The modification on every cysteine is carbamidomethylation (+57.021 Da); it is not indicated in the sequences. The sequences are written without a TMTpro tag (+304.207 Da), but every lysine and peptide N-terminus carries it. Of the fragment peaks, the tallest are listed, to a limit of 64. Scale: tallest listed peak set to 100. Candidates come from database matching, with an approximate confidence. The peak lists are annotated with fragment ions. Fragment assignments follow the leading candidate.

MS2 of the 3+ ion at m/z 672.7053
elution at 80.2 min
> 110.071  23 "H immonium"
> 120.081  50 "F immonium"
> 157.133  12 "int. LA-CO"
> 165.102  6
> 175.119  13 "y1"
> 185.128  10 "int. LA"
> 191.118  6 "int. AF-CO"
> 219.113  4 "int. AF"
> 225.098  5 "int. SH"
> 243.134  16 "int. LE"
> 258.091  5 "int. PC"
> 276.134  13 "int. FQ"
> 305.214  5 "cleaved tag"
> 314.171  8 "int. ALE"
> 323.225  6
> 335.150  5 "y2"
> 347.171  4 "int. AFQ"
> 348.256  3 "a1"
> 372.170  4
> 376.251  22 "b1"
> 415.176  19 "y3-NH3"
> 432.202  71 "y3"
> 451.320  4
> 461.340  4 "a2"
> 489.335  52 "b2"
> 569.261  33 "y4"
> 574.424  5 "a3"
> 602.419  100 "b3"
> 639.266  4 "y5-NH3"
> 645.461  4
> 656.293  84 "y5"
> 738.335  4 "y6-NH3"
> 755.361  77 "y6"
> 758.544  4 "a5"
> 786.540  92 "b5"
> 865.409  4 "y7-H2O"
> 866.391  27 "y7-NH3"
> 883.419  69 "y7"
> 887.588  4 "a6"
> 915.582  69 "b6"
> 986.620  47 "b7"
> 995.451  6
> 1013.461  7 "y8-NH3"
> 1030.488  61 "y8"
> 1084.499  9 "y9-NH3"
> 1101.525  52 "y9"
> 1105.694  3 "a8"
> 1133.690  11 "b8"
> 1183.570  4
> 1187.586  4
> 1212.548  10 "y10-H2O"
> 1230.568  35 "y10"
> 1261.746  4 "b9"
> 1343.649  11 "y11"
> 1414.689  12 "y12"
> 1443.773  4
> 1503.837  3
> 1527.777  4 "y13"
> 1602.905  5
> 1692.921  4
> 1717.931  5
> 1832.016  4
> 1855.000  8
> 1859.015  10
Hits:
1. ALLALEAFQVSHPCR - firm
Mods: only the fixed ones
Chemical formula: C84[13C]7H147N23[15N]2O24S
Monoisotopic mass: 2015.0947 Da
Mass error: -0.3 ppm
Explained intensity: 94%
Protein match: Maleylacetoacetate isomerase (Gstz1, P57113)
Order not shown by the fragments: none

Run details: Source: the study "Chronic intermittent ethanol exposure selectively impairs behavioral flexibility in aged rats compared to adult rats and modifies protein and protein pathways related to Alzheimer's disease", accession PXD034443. Source species: Rattus norvegicus. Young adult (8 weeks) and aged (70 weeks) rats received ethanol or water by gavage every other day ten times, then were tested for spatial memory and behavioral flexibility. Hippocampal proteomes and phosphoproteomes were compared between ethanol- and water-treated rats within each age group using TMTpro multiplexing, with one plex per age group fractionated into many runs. Conditions of this sample: material: hippocampus; time: aged (70 weeks old at start); tmt mix: ethanol gavage and water gavage rats; fraction: 19. Proteolytic enzyme: trypsin. Spectra from Q Exactive HF.